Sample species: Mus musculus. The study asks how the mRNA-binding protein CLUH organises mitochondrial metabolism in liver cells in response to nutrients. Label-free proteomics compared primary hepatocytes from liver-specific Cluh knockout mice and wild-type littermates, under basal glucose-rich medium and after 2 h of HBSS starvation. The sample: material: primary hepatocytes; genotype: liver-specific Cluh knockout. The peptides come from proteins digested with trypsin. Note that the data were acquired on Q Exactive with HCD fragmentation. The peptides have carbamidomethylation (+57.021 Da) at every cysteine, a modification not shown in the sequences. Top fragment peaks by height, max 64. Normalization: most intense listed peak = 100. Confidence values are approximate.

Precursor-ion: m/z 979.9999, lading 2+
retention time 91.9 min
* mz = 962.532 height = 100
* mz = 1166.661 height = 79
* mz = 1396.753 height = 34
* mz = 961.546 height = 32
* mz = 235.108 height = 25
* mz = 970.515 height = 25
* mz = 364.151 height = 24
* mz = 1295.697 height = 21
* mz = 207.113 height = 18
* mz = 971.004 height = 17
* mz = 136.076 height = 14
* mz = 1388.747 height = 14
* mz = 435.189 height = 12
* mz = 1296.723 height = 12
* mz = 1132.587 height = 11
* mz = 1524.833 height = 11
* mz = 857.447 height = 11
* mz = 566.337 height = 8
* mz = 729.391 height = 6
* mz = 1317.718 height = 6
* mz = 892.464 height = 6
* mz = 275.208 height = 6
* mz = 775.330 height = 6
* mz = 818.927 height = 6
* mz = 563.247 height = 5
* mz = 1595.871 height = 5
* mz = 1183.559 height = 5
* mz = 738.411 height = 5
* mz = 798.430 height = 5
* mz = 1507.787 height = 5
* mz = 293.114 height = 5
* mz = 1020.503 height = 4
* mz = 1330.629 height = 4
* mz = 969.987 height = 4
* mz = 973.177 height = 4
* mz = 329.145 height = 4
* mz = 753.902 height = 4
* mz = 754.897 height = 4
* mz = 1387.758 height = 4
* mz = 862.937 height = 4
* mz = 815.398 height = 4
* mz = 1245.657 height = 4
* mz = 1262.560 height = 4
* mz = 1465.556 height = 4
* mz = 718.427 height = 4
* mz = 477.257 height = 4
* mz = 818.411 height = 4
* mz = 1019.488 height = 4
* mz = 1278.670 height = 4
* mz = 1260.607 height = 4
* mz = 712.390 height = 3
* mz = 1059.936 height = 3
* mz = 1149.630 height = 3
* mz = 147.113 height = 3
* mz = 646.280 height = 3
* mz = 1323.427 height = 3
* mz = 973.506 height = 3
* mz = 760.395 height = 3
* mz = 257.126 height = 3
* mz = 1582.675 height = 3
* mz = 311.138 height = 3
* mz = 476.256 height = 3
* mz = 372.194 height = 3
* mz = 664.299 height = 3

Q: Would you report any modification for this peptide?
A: None to report.

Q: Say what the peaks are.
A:
- y1 +K, 147.113
- y2 +K, 275.208
- y4 +YQ, 566.337
- y5 +Y, 729.391
- y6 +Q, 857.447
- y9 +PVL, 1166.661
- y10 +E, 1295.697
- y11 +T, 1396.753
- y12 +Q, 1524.833
- y13 +A, 1595.871
- y13^2, 798.430
- y14^2 +E, 862.937
- b2 +AY, 235.108
- b3 +E, 364.151
- b4 +A, 435.189
- b5 +Q, 563.247
- b6 +T, 664.299
- y9-NH3, 1149.630
- y10-NH3, 1278.670
- y12-NH3, 1507.787
- y12-H2O^2, 753.902
- b6-H2O, 646.280
- b7-H2O, 775.330
- a2, 207.113
- parent-H2O^2, 971.004
- YE internal, 293.114
- EAQ-H2O internal, 311.138
- EAQ internal, 329.145
- immonium Y, 136.076

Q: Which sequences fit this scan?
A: AYEAQTEPVLQYYQKK (very strong)

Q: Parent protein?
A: GTP:AMP phosphotransferase AK3, mitochondrial (Ak3, Q9WTP7), residues 175 to 190.

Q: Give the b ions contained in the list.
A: b2, b3, b4, b5 and b6.

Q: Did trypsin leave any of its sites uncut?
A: Missed cleavages: 1; C-terminal to K15.

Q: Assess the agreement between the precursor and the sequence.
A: That is an error of +3.4 ppm, since the calculated m/z is 979.9965.